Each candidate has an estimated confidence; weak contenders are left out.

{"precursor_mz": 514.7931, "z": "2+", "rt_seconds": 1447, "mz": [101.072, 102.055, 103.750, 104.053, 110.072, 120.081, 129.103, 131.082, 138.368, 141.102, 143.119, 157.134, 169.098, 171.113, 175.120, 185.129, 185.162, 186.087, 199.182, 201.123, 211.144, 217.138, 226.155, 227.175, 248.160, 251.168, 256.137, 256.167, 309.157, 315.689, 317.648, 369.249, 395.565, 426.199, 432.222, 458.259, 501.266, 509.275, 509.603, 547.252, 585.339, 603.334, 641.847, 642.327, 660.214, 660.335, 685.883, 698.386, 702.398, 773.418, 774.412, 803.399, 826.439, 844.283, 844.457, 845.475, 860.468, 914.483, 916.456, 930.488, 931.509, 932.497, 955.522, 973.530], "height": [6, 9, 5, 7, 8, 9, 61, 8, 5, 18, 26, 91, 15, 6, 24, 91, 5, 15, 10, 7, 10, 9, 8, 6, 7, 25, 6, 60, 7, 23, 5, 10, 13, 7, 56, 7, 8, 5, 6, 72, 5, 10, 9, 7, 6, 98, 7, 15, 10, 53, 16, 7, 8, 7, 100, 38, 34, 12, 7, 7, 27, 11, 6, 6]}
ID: ALALLDGAER [0.99]
PTMs: none
Molecular formula: C44H77N13O15
Monoisotopic mass: 1027.5662 Da
Precursor mass error: +5.3 ppm
Intensity explained: 54%
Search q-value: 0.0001
Residues the ladder does not order: A1-L2, G7-E9
Peak annotations: 102.055 is immonium E, 157.134 is a2, 175.120 is y1, 185.129 is b2, 199.182 is internal LL-CO, 227.175 is internal LL, 256.167 is b3, 369.249 is b4, 432.222 is y4, 547.252 is y5, 642.327 is y6-H2O, 660.335 is y6, 773.418 is y7, 826.439 is y8-H2O, 844.457 is y8

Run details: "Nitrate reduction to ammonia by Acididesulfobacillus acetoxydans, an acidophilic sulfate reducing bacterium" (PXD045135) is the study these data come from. Taxonomy: Acididesulfobacillus acetoxydans. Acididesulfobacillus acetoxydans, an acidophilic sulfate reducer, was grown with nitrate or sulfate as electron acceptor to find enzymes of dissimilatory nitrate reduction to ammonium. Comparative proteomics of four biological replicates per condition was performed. Conditions of this sample: strain: DSM 29876; material: cells; medium: anoxic basal medium with glycerol and yeast extract; time: mid-exponential phase; treatment: sulfate as electron acceptor (20 mM sulfate). The peptides come from proteins digested with trypsin. Acquired on Orbitrap Exploris 480 with HCD.